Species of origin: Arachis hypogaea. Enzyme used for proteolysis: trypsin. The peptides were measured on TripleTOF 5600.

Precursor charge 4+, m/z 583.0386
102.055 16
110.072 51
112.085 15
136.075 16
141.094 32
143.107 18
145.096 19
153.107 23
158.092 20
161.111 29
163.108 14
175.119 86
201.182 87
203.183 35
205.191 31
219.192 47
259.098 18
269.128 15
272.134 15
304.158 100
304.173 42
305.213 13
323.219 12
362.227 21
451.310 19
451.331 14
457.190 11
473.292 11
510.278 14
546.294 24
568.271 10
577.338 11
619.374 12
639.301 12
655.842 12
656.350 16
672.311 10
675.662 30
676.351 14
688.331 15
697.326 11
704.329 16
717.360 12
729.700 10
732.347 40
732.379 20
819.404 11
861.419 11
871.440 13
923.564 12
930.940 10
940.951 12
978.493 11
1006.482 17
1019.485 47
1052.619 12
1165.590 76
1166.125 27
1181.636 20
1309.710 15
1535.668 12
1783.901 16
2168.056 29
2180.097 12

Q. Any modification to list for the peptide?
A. Yes. Modification(s): an iTRAQ 8-plex tag on the N-terminus and an iTRAQ 8-plex tag on K2.

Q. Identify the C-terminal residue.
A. Arginine, written R.

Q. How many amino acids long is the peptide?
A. 14 amino acid residues.

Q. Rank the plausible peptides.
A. [+304.2054]-GK[+304.2054]EEEEMRGEIEER, probability 0.99

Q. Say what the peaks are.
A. 175.119 [y1], 304.158 [y2], 546.294 [y4], 732.347 [y6], 1019.485 [y8], 639.301 [y10^2], 1535.668 [y12], 923.564 [b3], 1052.619 [b4], 1783.901 [b10], 158.092 [y1-NH3], 871.440 [y7-NH3], 102.055 [immonium E], 112.085 [immonium R-NH3], 305.213 [cleaved tag]

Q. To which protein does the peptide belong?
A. Histone-binding protein RBBP4-like N-terminal domain-containing protein (Ahy_A03g010403, A0A445DM15), residues 2 to 15.